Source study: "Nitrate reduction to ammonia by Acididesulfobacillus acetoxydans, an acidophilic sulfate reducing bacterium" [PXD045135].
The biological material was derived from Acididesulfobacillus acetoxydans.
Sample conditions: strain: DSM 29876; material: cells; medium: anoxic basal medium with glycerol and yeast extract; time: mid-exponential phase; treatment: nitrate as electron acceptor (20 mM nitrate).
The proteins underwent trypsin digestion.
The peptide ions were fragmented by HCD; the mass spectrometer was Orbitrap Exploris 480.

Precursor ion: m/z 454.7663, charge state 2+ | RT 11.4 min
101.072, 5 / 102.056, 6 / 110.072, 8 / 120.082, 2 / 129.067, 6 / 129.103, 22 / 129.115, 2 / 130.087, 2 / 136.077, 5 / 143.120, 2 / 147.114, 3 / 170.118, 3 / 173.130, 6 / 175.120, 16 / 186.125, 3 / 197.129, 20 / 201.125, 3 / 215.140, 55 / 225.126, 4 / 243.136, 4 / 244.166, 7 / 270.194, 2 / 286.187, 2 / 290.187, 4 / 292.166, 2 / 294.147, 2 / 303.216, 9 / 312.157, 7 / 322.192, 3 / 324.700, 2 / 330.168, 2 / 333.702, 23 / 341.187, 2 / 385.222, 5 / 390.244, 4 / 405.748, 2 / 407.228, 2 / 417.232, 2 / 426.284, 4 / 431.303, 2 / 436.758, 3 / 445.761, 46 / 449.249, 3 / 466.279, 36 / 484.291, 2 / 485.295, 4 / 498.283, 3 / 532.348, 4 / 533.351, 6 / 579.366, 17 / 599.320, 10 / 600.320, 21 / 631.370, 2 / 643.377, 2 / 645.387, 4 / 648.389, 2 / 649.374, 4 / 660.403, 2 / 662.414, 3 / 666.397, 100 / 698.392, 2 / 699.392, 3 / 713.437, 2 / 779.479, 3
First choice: EISLYKR (prob. 0.99)
PTMs: none
Precursor error: +5.9 ppm
Share of listed intensity explained: 67%
Source protein: PTS system, Lactose/Cellobiose specific IIA subunit (DEACI_3466, A0A8S0Y4J5)
Precursor neutral mass: 907.518 Da
Stretches of unproven order: none
Fragment matches:
175.120: y1
303.216: y2
466.279: y3
579.366: y4
290.187: y4²⁺
666.397: y5
333.702: y5²⁺
779.479: y6
390.244: y6²⁺
243.136: b2
330.168: b3
286.187: y2-NH3
449.249: y3-NH3
648.389: y5-H2O
649.374: y5-NH3
324.700: y5-H2O²⁺
225.126: b2-H2O
312.157: b3-H2O
102.056: a1
215.140: a2
445.761: parent-H2O²⁺
173.130: internal IS-CO
201.125: internal IS
292.166: internal YK
129.115: Imm-R
136.077: Imm-Y
Probable second peptide in the scan: RIDVDVQTGKVK, 3+, precursor 453.27. Ions: y1 147.114, b2 270.194, b3 385.222, y4 431.303, b4 484.291, y5 532.348, b5 599.320, b6 698.392